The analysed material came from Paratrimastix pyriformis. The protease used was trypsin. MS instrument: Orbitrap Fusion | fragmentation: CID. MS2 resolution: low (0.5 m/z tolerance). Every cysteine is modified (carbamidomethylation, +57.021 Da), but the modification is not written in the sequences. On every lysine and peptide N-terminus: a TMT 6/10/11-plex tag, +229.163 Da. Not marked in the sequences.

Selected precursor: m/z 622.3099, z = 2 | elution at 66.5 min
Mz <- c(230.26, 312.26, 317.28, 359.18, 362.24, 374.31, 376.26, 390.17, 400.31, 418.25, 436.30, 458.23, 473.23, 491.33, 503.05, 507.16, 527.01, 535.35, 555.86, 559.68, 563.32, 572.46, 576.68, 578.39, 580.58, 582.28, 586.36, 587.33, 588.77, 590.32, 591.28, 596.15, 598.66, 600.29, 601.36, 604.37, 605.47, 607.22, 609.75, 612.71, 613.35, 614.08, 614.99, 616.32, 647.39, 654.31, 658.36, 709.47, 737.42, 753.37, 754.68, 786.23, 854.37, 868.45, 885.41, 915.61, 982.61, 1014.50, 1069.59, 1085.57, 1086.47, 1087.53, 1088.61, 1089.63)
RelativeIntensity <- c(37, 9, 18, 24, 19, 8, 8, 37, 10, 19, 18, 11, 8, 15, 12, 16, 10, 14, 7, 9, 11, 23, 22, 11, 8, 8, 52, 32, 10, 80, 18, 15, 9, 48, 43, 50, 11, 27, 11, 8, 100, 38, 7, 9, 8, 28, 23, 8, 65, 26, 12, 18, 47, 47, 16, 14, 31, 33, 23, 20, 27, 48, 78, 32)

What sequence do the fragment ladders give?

Neutral mass 1242.605 Da (precursor m/z 622.3099, 2+).

y series (read from the C-terminus; start 19.018, water plus a proton):
y? 376.26: +357.24 = a gap consistent with K(+229.16)
y? 507.16: +130.90 = M
y? 654.31: +147.15 = F
y? 753.37: +99.06 = V
y? 854.37: +101.00 = T
Last y -> MH+ (whole peptide): 389.24 = C(+57.02) with the terminal +229.16

From the N-terminus, the b series, with one proton (1.007) as its origin:
b1 390.17: +389.16 = C(+57.02) with the terminal +229.16
b2 491.33: +101.16 = T
b3 590.32: +98.99 = V
b4 737.42: +147.10 = F
b5 868.45: +131.03 = M
b6 982.61: +114.16 = N
b7 1069.59: +86.98 = S
Step from the final b ion to the whole peptide (MH+ - H2O): 156.01 = R

Sequence matched: CTVFMNSR (theoretical mass 1242.605 Da).

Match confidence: near certain
Fragment matches: 376.26 (y3); 507.16 (y4); 654.31 (y5); 753.37 (y6); 854.37 (y7); 390.17 (b1); 491.33 (b2); 590.32 (b3); 737.42 (b4); 868.45 (b5); 982.61 (b6); 1069.59 (b7); 359.18 (y3-NH3); 473.23 (b2-H2O); 362.24 (a1); 709.47 (a4); 613.35 (parent-H2O^2); 591.28 (b3 13C)